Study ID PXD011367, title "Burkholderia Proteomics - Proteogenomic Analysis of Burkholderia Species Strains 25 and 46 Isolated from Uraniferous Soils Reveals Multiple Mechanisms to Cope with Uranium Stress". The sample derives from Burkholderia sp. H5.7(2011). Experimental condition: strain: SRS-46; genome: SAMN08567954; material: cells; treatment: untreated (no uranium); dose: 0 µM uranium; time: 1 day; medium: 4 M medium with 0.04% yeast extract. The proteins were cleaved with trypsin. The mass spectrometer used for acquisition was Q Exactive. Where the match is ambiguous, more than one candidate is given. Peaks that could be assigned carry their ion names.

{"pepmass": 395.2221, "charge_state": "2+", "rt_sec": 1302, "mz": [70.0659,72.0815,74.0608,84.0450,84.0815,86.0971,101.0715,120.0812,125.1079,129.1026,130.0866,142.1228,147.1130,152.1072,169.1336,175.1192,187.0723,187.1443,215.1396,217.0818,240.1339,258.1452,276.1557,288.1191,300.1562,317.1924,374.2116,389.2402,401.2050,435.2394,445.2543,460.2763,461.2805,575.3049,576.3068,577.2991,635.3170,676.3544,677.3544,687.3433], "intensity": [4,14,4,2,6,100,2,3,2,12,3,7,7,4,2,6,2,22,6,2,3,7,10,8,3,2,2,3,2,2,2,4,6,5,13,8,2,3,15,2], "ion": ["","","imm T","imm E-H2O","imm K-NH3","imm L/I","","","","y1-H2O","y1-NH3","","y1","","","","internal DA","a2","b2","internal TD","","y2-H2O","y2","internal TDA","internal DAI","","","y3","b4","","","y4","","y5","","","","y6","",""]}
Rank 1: LTDAIEK, 99%
Modified residues: none | Formula: C34H60N8O13 | Intensity explained: 68% | Neutral mass: 788.430 Da